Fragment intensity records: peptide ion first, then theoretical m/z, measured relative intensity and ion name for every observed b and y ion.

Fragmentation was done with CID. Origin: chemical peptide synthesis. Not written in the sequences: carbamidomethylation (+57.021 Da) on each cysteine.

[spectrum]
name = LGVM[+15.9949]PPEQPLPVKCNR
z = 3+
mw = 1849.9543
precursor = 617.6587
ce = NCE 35
225.100 : 1 = y3++, 270.181 : 3 = b3, 387.208 : 2 = y6++, 417.217 : 12 = b4, 492.276 : 2 = y8++, 669.353 : 6 = y11++, 717.880 : 100 = y12++, 773.409 : 5 = y6
791.397 : 15 = y13++, 868.423 : 3 = b8, 869.442 : 3 = y15++

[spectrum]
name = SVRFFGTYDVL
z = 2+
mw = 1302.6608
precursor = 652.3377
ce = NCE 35
231.170 : 2 = y2, 343.209 : 3 = b3, 346.197 : 1 = y3, 490.277 : 2 = b4, 509.261 : 4 = y4, 537.256 : 43 = b9++, 559.287 : 2 = y9++, 586.790 : 100 = b10++
608.822 : 3 = y10++, 610.308 : 2 = y5, 637.346 : 8 = b5, 667.330 : 1 = y6, 694.367 : 2 = b6, 795.415 : 7 = b7, 814.398 : 2 = y7, 958.478 : 8 = b8
961.467 : 3 = y8, 1073.505 : 18 = b9, 1117.568 : 2 = y9, 1172.573 : 4 = b10

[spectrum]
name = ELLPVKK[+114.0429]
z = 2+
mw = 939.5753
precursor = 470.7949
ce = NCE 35
243.134 : 23 = b2, 261.156 : 13 = y1, 293.190 : 28 = y4++, 340.721 : 3 = b6++, 349.732 : 12 = y5++, 356.218 : 90 = b3, 389.251 : 9 = y2, 406.274 : 3 = y6++
453.271 : 100 = b4, 488.319 : 4 = y3, 552.339 : 7 = b5, 585.372 : 82 = y4, 680.434 : 10 = b6, 698.456 : 9 = y5, 811.540 : 22 = y6

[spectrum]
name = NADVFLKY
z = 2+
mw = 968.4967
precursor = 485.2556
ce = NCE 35
182.081 : 66 = y1, 186.087 : 42 = b2, 301.114 : 17 = b3, 310.176 : 47 = y2, 392.716 : 1 = y6++, 394.719 : 30 = b7++, 400.183 : 51 = b4, 423.260 : 18 = y3
428.234 : 4 = y7++, 547.251 : 16 = b5, 570.329 : 75 = y4, 660.335 : 75 = b6, 669.397 : 32 = y5, 784.424 : 100 = y6, 788.430 : 98 = b7, 855.461 : 5 = y7

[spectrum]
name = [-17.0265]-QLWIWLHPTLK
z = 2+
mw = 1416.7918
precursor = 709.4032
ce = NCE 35
260.197 : 3 = y2, 361.245 : 5 = y3, 411.203 : 48 = b3, 447.763 : 2 = y7++, 458.297 : 55 = y4, 504.305 : 10 = y8++, 524.287 : 35 = b4, 579.808 : 1 = b9++
595.356 : 47 = y5, 597.345 : 12 = y9++, 636.350 : 3 = b10++, 823.450 : 12 = b6, 894.520 : 100 = y7, 960.509 : 31 = b7, 1007.604 : 8 = y8, 1057.562 : 1 = b8
1158.609 : 2 = b9, 1271.693 : 5 = b10

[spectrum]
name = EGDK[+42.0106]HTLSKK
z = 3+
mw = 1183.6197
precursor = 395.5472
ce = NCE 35
147.113 : 6 = y1, 187.071 : 3 = b2, 238.166 : 2 = y4++, 275.208 : 3 = y2, 288.689 : 7 = y5++, 302.098 : 2 = b3, 305.135 : 7 = b5++, 355.659 : 4 = b6++
357.219 : 25 = y6++, 362.240 : 11 = y3, 412.201 : 2 = b7++, 442.272 : 33 = y7++, 455.717 : 6 = b8++, 472.204 : 19 = b4, 475.324 : 100 = y4, 499.785 : 26 = y8++
519.764 : 12 = b9++, 528.296 : 19 = y9++, 576.372 : 2 = y5, 609.263 : 3 = b5

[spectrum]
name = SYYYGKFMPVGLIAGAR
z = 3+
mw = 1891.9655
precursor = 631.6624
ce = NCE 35
187.611 : 2 = y4++, 244.153 : 4 = y5++, 246.156 : 4 = y2, 251.103 : 10 = b2, 300.695 : 4 = y6++, 303.178 : 53 = y3, 329.206 : 3 = y7++, 374.215 : 56 = y4
378.740 : 1 = y8++, 381.676 : 2 = b6++, 414.166 : 12 = b3, 427.266 : 65 = y9++, 455.211 : 12 = b7++, 487.299 : 43 = y5, 492.787 : 9 = y10++, 520.731 : 9 = b8++
566.321 : 25 = y11++, 569.257 : 33 = b9++, 577.229 : 16 = b4, 600.383 : 46 = y6, 618.792 : 67 = b10++, 647.302 : 14 = b11++, 657.404 : 51 = y7, 658.879 : 34 = y13++
703.844 : 68 = b12++, 740.411 : 30 = y14++, 756.473 : 11 = y8, 760.386 : 70 = b13++, 762.346 : 14 = b6, 795.905 : 38 = b14++, 821.942 : 100 = y15++, 824.416 : 31 = b15++
853.525 : 27 = y9, 859.934 : 13 = b16++, 903.474 : 4 = y16++, 909.414 : 13 = b7, 1040.455 : 21 = b8, 1293.597 : 1 = b11, 1406.681 : 3 = b12